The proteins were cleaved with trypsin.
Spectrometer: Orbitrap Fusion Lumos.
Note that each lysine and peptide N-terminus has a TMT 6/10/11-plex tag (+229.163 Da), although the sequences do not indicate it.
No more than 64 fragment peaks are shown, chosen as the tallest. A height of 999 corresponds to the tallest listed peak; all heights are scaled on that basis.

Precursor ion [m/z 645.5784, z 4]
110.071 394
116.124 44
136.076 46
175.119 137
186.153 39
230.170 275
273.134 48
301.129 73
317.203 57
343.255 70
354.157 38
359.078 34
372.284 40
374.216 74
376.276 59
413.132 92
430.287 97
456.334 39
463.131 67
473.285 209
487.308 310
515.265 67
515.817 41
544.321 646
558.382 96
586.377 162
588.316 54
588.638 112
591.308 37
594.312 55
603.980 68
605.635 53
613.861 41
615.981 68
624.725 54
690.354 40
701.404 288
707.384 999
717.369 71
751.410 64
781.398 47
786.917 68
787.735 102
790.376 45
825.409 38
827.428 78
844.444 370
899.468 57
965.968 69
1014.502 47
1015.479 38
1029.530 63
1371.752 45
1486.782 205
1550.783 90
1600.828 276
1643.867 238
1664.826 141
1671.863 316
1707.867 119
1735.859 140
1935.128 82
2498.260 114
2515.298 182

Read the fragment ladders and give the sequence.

The precursor has m/z 645.5784 and charge 4+, which gives a neutral mass of 2578.284 Da.

y ladder, starting at 19.018 for water plus a proton, read from the C-terminus:
y1 175.119: +156.101 = R
y3 374.216: +199.097 = a gap consistent with A + Q
y4 473.285: +99.069 = V
y5 544.321: +71.036 = A
y6 707.384: +163.063 = Y
y7 844.444: +137.060 = H
y9 1029.530: +185.086 = a gap consistent with A + N, or G + Q
Subtract the last y ion from the whole peptide (MH+): 1549.76 = residues left unassigned

In the b series, reading runs from the N-terminus and begins at a proton (1.007):
b1 317.203: +316.196 = S with the terminal +229.16
b2 430.287: +113.084 = L/I
b3 487.308: +57.021 = G
b4 586.377: +99.069 = V
b5 701.404: +115.027 = D
b? 1550.783: +849.379 = residues left unassigned
b? 1664.826: +114.043 = N
b? 1735.859: +71.033 = A

Combined: SLGVD{849.379}NAHYAV{199.097}R. These steps give only the mass of each gap. Each L may be isoleucine.

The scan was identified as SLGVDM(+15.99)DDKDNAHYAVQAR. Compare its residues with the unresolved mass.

- M(+15.99)DDK(+229.16)D: calculated 849.374, observed 849.379
- QA: calculated 199.096, observed 199.097
The peptide's calculated mass is 2578.285 Da.

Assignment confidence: 99%
Assignments:
- 707.384: y6
- 544.321: y5
- 110.071: immonium H
- 844.444: y7
- 1671.863: b12-CH4SO
- 487.308: b3
- 701.404: b5
- 1600.828: b11-CH4SO
- 230.170: tag ion
- 473.285: y4
- 1486.782: b10-CH4SO
- 586.377: b4
- 1664.826: b11
- 1735.859: b12
- 175.119: y1
- 1707.867: a12
- 430.287: b2
- 558.382: a4
- 1550.783: b10
- 374.216: y3
- 301.129: int(HY)
- 515.265: y9^2
- 751.410: y11^2
- 1029.530: y9
- 899.468: b7-CH4SO
- 317.203: b1
- 588.316: int(DDK)
- 273.134: int(HY-CO)
- 1014.502: b8-CH4SO
- 136.076: immonium Y
- 1371.752: b9-CH4SO
- 690.354: y6-NH3